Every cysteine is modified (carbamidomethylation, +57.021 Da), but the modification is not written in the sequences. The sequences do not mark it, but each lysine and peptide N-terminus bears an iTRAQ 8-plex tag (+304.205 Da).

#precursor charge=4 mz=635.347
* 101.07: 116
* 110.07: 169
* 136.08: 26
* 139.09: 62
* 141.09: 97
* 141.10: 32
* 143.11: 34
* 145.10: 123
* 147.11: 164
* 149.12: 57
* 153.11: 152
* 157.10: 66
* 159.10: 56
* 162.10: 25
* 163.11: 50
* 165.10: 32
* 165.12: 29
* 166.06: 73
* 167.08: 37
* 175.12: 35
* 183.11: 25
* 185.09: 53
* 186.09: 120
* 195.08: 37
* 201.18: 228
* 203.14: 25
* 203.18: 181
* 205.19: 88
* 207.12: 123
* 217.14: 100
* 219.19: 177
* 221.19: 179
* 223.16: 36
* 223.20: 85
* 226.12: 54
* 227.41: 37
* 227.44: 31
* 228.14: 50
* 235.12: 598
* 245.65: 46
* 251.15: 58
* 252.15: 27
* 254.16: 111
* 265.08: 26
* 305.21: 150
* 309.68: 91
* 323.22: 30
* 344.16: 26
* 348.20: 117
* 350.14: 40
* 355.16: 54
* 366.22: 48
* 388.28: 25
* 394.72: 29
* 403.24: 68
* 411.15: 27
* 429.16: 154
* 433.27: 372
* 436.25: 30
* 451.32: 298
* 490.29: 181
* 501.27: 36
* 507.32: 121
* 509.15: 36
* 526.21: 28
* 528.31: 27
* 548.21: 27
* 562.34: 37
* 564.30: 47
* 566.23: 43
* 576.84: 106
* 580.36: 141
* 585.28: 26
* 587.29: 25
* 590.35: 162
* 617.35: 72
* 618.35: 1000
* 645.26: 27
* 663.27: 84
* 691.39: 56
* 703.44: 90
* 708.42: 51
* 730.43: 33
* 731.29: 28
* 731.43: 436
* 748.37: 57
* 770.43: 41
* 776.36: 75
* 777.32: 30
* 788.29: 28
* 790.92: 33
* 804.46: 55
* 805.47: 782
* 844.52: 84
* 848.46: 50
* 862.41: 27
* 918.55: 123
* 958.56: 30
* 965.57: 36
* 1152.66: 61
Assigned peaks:
101.07,imm. Q
110.07,imm. H
157.10,internal PS-CO
167.08,internal PS-H2O
185.09,internal PS
186.09,internal GQ
207.12,internal PH-CO
223.16,internal HL-CO
228.14,internal IN
235.12,internal PH
251.15,internal HL
305.21,cleaved tag
348.20,internal PHL
350.14,internal DPH
394.72,y4-NH3++
403.24,y4++
429.16,internal PSED
433.27,b1
451.32,y1
490.29,b2
528.31,y6++
562.34,y2-H2O
576.84,y7++
580.36,y2
590.35,a3
618.35,b3
663.27,internal PSEDPH
691.39,y3-NH3
703.44,a4
708.42,y3
731.43,b4
790.92,y11++
805.47,y4
844.52,b5
918.55,y5
958.56,b6
1152.66,y7
Peptide: QGQIINPSEDPHLPQEK
Est. probability: 0.99
Theoretical neutral mass: 2537.3699 Da | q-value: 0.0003 | Precursor neutral mass: 2537.359 Da | Residues whose order the peaks leave open: P7-D10

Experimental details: Organism(s): Capra hircus. Conditions of this sample: strain: Anhui white goat; material: ovary; itraq mix: prepubertal and pubertal ovaries. Protease: trypsin. Note that the instrument was Q Exactive HF.